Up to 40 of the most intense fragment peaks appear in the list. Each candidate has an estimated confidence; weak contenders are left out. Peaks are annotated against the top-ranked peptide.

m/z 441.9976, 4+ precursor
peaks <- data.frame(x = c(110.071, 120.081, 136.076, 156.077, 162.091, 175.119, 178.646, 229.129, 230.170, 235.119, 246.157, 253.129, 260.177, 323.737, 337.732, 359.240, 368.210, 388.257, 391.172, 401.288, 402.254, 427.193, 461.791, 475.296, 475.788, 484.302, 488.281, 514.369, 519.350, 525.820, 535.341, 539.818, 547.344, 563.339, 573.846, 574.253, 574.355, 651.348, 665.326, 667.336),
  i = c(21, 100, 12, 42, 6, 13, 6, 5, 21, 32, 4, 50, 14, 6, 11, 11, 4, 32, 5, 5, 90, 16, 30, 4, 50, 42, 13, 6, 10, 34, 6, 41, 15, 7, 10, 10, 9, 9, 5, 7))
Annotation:
ion	m/z
y1+	156.077
y2+	253.129
y4+	427.193
b2++	337.732
b3++	402.254
b4++	475.788
b5++	539.818
y2-H2O+	235.119
immonium H	110.071
immonium F	120.081
cleaved tag	230.170
Ranking:
1) (tmt)-SK(tmt)EFQLFSSPH: 0.99
Molecular formula: C76[13C]8H127N17[15N]2O22; Monoisotopic mass: 1763.9612 Da; Mass error: +0.0 ppm; Explained intensity: 58%; Backbone bonds with an ion: 7 of 10; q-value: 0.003; From protein: Serotransferrin (TF, P02787); Location: 298-308; Protein's organism: Homo sapiens; Observed mass: 1763.961 Da; Residues whose order the peaks leave open: S1-K2, L6-F7

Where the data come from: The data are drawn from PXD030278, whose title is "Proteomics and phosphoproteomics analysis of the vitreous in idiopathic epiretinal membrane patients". The sample under study is from Homo sapiens. Sample conditions: material: vitreous humor. Peptides were produced with trypsin as the protease. Instrument: Orbitrap Exploris 480, HCD.